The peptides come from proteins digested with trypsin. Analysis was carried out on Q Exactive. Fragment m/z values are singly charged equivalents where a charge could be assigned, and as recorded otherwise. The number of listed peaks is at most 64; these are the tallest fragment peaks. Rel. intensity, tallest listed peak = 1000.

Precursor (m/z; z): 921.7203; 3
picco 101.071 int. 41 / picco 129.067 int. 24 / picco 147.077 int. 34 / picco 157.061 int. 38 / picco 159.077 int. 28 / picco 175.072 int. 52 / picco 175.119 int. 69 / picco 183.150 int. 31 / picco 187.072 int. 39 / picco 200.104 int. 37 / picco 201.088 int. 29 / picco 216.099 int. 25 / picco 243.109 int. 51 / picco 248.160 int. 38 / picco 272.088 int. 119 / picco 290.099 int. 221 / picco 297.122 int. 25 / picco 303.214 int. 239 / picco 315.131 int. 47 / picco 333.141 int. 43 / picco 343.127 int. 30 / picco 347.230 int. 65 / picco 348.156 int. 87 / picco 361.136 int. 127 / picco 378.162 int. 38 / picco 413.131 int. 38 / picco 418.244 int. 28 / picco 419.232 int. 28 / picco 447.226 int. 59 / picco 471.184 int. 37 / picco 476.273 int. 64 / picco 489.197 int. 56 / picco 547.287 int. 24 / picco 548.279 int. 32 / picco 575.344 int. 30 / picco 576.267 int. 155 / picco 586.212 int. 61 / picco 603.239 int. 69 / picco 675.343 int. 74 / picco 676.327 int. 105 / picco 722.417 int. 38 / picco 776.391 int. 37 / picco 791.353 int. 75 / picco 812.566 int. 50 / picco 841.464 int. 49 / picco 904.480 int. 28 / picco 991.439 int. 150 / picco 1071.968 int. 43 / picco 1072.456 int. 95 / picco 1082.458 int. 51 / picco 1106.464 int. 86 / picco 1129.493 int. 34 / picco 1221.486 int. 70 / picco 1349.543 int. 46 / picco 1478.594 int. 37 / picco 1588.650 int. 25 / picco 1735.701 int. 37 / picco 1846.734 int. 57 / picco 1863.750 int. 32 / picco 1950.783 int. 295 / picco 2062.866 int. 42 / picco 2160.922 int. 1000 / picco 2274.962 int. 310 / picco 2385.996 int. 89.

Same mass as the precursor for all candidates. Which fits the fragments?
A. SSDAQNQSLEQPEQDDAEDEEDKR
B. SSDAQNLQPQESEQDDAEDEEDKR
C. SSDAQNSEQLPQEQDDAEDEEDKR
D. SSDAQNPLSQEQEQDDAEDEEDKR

Option D, SSDAQNPLSQEQEQDDAEDEEDKR. Looking at matched b and y ions, we get 18 for A, 18 for B, 18 for C and 21 for D.

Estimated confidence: near certain
Labelled peaks: {"2160.922": "y18", "2274.962": "y19", "1950.783": "y16", "303.214": "y2", "290.099": "b3", "991.439": "y8", "361.136": "b4", "272.088": "b3-H2O", "676.327": "y5", "1072.456": "y18-NH3^2", "2385.996": "y20-NH3", "1106.464": "y9", "791.353": "y6", "1221.486": "y10", "603.239": "b6", "175.119": "y1", "586.212": "b6-NH3", "1846.734": "y15-NH3", "489.197": "b5", "175.072": "b2", "243.109": "int(QN)", "315.131": "int(DAQ)", "1349.543": "y11", "333.141": "a4", "1071.968": "y18-H2O^2", "101.071": "Imm-Q", "187.072": "int(DA)", "157.061": "b2-H2O", "471.184": "b5-H2O", "200.104": "int(AQ)", "1478.594": "y12", "1735.701": "y14", "147.077": "a2", "1863.750": "y15", "343.127": "b4-H2O", "201.088": "int(AE)", "159.077": "int(DA-CO)", "418.244": "y3", "1588.650": "y13-H2O", "216.099": "int(SQ)", "547.287": "y4"}